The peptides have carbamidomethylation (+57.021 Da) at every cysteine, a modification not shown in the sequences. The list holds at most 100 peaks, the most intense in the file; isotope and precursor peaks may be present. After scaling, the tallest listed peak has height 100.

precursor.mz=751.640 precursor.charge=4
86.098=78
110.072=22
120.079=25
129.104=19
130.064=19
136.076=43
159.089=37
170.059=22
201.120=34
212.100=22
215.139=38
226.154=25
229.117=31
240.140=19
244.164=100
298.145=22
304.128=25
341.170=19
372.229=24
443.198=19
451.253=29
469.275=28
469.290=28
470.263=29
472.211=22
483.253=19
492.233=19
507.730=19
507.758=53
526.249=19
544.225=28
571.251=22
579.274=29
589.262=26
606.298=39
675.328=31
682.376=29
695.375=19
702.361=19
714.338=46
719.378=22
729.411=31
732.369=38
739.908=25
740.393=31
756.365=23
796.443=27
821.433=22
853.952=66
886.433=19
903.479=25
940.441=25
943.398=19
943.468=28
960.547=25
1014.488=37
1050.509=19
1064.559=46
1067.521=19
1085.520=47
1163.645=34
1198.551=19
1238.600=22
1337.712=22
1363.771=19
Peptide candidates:
  TPESFLGPNAALVDLDSLVSRPGPTPPGAK	90%
Modifications: none; Cleavages seen: 14 of 29; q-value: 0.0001; Protein: Epsin-1 (EPN1, Q9Y6I3); Neutral mass: 3002.531 Da
Peak identities: y4 at 372.229; y5 at 469.275; y9 at 821.433; y12 at 1163.645; y14 at 1363.771; y14^2 at 682.376; y15^2 at 739.908; y16^2 at 796.443; y17^2 at 853.952; y18^2 at 903.479; b6 at 675.328; b7 at 732.369; b9 at 943.468; b10 at 1014.488; b11 at 1085.520; y1-H2O at 129.104; y2-NH3 at 201.120; b7-H2O at 714.338; b11-H2O at 1067.521; imm(L/I) at 86.098; imm(F) at 120.079

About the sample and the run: Species: Homo sapiens. Conditions of this sample: strain: 201B7 induced pluripotent stem cell line (passage 32); material: cell lysate tryptic digest. Proteins were digested with trypsin. Source instrument: TripleTOF 5600.